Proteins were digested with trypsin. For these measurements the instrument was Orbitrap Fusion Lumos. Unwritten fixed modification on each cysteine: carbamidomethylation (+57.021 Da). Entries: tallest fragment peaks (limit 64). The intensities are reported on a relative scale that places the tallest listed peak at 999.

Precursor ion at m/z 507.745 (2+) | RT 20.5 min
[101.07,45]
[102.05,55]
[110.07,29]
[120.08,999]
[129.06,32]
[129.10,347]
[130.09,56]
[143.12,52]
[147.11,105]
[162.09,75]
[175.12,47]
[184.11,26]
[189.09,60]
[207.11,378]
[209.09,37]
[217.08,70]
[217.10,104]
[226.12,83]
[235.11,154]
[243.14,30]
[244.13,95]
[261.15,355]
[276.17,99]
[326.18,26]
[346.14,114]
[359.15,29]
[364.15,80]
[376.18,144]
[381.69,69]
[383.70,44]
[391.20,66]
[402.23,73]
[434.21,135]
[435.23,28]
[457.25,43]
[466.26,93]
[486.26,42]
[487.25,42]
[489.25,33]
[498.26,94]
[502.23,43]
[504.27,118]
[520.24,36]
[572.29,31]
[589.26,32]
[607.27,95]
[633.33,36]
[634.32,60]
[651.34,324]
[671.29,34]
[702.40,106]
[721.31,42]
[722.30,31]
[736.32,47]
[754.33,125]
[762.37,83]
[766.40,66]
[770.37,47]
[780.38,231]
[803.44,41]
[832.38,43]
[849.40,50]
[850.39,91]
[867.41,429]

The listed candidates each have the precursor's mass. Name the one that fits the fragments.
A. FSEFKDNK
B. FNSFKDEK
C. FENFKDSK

A. Totals of matched b and y ions: 12 for A, 3 for B and 3 for C.

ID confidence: firm
Labelled peaks: 120.08 = Imm-F, 867.41 = y7, 207.11 = a2, 261.15 = y2, 129.10 = y1-H2O, 651.34 = y5, 780.38 = y6, 235.11 = b2, 376.18 = y3, 434.21 = y7^2+, 754.33 = b6, 504.27 = y4, 346.14 = b3-H2O, 147.11 = y1, 217.10 = b2-H2O, 276.17 = internal-FK, 244.13 = y2-NH3, 850.39 = y7-NH3, 762.37 = y6-H2O, 364.15 = b3, 217.08 = internal-SE, 381.69 = y6-H2O^2+, 391.20 = internal-FKD, 189.09 = internal-SE-CO, 634.32 = y5-NH3, 130.09 = y1-NH3, 102.05 = Imm-E, 849.40 = y7-H2O, 736.32 = b6-H2O, 487.25 = y4-NH3, 486.26 = y4-H2O, 633.33 = y5-H2O, 520.24 = internal-EFKD, 243.14 = y2-H2O, 359.15 = y3-NH3, 326.18 = y5^2+